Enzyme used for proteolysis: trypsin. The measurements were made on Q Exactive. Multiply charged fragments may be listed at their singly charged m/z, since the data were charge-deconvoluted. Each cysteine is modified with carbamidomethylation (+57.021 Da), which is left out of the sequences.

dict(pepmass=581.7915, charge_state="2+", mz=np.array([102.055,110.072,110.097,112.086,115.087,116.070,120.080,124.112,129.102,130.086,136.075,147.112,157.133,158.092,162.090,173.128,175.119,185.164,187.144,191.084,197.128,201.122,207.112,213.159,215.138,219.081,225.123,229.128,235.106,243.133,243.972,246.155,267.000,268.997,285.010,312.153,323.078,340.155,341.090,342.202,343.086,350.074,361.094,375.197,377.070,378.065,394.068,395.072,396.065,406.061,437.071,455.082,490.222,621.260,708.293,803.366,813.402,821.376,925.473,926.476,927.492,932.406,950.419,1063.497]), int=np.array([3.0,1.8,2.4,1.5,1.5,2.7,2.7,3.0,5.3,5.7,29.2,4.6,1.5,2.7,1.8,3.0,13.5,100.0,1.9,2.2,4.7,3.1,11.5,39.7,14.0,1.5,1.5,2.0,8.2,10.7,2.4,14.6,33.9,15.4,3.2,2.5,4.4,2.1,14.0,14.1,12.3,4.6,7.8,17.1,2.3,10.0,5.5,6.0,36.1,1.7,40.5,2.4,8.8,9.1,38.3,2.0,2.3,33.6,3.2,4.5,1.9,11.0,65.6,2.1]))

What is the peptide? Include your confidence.
VIELSMDEAR
Confidence in the match: 0.99

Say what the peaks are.
185.164 (a2) | 950.419 (y8) | 213.159 (b2) | 708.293 (y6) | 821.376 (y7) | 375.197 (y3) | 246.155 (y2) | 342.202 (b3) | 215.138 (IE-CO internal) | 175.119 (y1) | 932.406 (y8-H2O) | 243.133 (IE internal) | 621.260 (y5) | 490.222 (y4) | 201.122 (LS internal) | 102.055 (E immonium) | 173.128 (LS-CO internal) | 158.092 (y1-NH3) | 191.084 (SM-CO internal) | 1063.497 (y9) | 229.128 (y2-NH3) | 803.366 (y7-H2O) | 225.123 (IE-H2O internal) | 219.081 (SM internal) | 112.086 (R-NH3 immonium)

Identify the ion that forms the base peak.
The m/z 185.164 peak is a2, meaning the first 2 residues (VI), charge 1+, minus CO.

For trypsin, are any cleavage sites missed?
Missed cleavages: none.

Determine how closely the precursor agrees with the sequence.
The error is -1.3 ppm relative to the theoretical m/z of 581.7923.